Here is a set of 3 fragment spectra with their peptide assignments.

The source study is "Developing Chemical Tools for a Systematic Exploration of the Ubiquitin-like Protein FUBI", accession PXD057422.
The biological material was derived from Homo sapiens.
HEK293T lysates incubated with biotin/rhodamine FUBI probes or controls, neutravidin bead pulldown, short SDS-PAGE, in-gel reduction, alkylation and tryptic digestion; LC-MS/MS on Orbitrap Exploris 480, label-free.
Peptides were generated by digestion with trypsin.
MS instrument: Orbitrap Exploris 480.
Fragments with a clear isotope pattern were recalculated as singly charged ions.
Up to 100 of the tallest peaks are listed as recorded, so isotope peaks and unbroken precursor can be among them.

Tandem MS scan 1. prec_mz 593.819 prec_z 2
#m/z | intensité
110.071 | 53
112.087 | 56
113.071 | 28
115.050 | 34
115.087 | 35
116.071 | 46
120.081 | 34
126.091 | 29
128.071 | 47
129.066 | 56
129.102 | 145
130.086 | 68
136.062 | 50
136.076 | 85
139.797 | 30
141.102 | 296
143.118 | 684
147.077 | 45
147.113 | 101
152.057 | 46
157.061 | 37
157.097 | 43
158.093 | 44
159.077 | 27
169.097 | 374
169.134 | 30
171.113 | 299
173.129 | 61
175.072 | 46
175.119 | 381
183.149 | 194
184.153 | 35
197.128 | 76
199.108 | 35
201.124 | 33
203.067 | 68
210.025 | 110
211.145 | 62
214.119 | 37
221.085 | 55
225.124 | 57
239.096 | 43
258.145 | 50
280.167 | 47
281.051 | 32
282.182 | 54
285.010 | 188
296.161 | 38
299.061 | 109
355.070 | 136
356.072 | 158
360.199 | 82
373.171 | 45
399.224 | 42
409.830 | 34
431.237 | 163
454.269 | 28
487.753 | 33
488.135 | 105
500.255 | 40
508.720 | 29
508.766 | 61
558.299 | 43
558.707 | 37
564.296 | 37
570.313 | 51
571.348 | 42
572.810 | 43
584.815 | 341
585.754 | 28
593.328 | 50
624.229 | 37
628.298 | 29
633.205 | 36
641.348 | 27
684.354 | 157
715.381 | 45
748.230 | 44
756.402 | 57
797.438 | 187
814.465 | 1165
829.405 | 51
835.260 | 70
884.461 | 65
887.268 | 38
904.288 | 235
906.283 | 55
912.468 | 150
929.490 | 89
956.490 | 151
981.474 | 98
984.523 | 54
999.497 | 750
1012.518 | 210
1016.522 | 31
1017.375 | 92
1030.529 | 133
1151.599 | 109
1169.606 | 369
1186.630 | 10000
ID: AVSDLNRAGQR
Assignment confidence: fairly confident
Calculated monoisotopic mass: 1185.6214 Da
Intensity explained: 74%
Measured neutral mass: 1185.623 Da
Residues the ladder does not order: L5-R7
Ion assignments:
Imm-R-NH3	112.087
a2	143.118
y1-NH3	158.093
b2	171.113
y1	175.119
b3	258.145
y3	360.199
b4	373.171
y7-NH3++	399.224
y4	431.237
y9-NH3++	500.255
y9++	508.766
y10++	558.299
y5-NH3	570.313
prec-H2O++	584.815
y6-NH3	684.354
b7	756.402
y7-NH3	797.438
y7	814.465
b9	884.461
y8-NH3	912.468
y8	929.490
a10	984.523
y9-NH3	999.497
b10	1012.518
y9	1016.522
prec	1186.630

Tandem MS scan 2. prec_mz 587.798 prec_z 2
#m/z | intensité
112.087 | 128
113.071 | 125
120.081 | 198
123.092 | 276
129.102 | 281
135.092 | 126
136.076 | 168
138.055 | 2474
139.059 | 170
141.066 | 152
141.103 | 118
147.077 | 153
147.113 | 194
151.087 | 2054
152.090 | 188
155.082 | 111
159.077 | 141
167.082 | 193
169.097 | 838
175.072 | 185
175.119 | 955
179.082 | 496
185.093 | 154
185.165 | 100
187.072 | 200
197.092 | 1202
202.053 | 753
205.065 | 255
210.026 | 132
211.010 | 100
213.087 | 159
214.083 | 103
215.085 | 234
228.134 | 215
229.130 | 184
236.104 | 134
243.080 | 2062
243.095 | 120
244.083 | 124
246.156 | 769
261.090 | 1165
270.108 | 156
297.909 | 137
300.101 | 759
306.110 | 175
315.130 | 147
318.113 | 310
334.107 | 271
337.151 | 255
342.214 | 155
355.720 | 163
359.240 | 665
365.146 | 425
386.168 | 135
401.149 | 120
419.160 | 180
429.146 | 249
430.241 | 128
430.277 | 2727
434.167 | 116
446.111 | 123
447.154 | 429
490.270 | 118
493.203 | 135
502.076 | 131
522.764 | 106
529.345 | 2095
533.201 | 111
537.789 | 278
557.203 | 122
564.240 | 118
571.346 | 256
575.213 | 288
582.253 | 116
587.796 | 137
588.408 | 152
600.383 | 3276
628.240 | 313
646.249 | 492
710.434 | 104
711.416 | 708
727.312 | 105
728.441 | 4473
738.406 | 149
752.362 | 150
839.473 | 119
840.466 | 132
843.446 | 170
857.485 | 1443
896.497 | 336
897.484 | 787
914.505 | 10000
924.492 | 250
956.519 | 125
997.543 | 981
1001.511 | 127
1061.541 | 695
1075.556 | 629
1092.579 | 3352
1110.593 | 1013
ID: (ac)-AM(ox)GEQAVALAR
Assignment confidence: fairly confident
Calculated monoisotopic mass: 1173.5812 Da
Intensity explained: 67%
Measured neutral mass: 1173.581 Da
Residues the ladder does not order: none
Ion assignments:
Imm-R-NH3	112.087
int. GE-CO	159.077
y1	175.119
int. GE	187.072
b2-CH4SO	197.092
int. M(ox)G	205.065
y2-NH3	229.130
b2-H2O	243.080
b2-H2O isotope	244.083
y2	246.156
b2	261.090
b3-H2O	300.101
int. GEQ	315.130
b3	318.113
int. M(ox)GE	334.107
y3-NH3	342.214
y3	359.240
int. GEQA	386.168
a4	419.160
b4-H2O	429.146
y4	430.277
b4	447.154
y10-NH3++	522.764
y5	529.345
b5-H2O	557.203
b5	575.213
b6-CH4SO	582.253
prec++	587.796
y6	600.383
b6-H2O	628.240
b6	646.249
y7-NH3	711.416
b7-H2O	727.312
y7	728.441
b8-CH4SO	752.362
y8-H2O	839.473
y8	857.485
y9-H2O	896.497
y9-NH3	897.484
y9	914.505
y10-CH4SO	997.543
y10	1061.541

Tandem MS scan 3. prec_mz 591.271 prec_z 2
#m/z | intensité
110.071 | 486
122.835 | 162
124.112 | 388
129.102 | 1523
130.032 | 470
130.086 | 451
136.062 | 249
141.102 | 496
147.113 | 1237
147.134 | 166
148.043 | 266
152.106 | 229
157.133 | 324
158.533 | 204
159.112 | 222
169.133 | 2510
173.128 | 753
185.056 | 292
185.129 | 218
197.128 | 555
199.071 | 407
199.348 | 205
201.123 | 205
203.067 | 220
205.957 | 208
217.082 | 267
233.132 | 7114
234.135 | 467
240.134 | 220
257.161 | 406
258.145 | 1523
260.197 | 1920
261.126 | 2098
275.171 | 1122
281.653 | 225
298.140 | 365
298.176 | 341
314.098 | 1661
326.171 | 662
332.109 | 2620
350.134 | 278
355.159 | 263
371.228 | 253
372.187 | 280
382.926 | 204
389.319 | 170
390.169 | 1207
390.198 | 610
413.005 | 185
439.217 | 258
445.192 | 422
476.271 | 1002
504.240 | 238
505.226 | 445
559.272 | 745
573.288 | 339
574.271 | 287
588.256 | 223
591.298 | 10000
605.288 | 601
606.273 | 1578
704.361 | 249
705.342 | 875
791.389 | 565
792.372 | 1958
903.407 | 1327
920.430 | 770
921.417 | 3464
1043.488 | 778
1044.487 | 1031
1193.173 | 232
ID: M(ox)IESVTDN(deam)QK
Assignment confidence: confident
Calculated monoisotopic mass: 1180.5282 Da
Intensity explained: 56%
Measured neutral mass: 1180.527 Da
Residues the ladder does not order: M1-I2
Ion assignments:
y1-H2O	129.102
y1-NH3	130.086
y1	147.113
int. VT-CO	173.128
b2-CH4SO	197.128
int. ES-H2O	199.071
int. VT	201.123
int. ES	217.082
a2	233.132
a2 isotope	234.135
y2-H2O	257.161
y2-NH3	258.145
b2	261.126
y2	275.171
int. TDN(deam)-H2O	314.098
b3-CH4SO	326.171
int. TDN(deam)	332.109
y3-H2O	372.187
b3	390.169
y3	390.198
y4	505.226
prec-CH4SO++	559.272
y5-H2O	588.256
y5	606.273
y6	705.342
y7	792.372
y8-H2O	903.407
y8	921.417